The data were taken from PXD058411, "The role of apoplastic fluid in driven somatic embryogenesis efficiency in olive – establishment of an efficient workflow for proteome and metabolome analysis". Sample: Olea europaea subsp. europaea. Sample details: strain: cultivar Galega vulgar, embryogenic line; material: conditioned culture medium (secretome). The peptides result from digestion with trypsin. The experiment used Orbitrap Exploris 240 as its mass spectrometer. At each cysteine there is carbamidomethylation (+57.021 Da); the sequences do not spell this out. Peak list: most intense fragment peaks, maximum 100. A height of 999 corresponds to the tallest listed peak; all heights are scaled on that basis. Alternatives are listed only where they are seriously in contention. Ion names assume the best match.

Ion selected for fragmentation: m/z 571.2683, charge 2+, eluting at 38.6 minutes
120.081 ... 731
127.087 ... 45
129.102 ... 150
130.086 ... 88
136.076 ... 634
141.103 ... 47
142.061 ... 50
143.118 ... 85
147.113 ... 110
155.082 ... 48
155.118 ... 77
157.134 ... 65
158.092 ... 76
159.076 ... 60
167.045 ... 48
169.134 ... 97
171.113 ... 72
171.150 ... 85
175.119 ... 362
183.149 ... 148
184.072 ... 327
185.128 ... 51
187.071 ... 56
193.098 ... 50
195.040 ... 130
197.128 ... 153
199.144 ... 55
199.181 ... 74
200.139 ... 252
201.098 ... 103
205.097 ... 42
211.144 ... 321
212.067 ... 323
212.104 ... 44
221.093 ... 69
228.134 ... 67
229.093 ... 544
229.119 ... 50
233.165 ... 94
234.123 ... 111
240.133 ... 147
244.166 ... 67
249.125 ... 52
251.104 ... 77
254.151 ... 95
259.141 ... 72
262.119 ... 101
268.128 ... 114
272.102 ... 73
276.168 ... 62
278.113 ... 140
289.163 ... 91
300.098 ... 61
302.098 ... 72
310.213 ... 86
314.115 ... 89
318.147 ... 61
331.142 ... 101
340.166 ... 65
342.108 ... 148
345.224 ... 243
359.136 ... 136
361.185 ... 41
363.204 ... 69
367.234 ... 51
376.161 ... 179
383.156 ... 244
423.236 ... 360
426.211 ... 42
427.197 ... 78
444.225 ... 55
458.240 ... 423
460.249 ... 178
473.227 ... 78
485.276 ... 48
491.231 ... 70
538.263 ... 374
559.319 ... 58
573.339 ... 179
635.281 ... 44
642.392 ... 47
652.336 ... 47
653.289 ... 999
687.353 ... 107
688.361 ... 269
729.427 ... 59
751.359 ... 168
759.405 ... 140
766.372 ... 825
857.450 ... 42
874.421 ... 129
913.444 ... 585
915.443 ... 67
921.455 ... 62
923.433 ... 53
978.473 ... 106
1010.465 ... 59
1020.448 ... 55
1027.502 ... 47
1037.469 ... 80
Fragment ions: y1 +R at 175.119; y2 +T at 276.168; y3 +F at 423.236; y4 +D at 538.263; y5 +D at 653.289; y6 +I at 766.372; y7 +F at 913.444; b2 +NN at 229.093; b3 +F at 376.161; y1-NH3 at 158.092; y2-NH3 at 259.141; y5-H2O at 635.281; y5-H2O^2+ at 318.147; y8-NH3 at 1010.465; b2-NH3 at 212.067; b3-NH3 at 359.136; a2 at 201.098; internal ID at 229.119; internal NF-CO at 234.123; internal FT at 249.125; internal NF at 262.119; imm. F at 120.081
Proposed peptides:
1) NNFIDDFTR (secure, 99%)
Mods: none | Chemical formula: C50H72N14O17 | Precursor error: +1.8 ppm | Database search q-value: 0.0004 | Protein match: non-specific serine/threonine protein kinase (OLEA9_A078573, A0A8S0TZH1) | Organism: Olea europaea | Precursor neutral mass: 1140.522 Da | Order taken from the database: none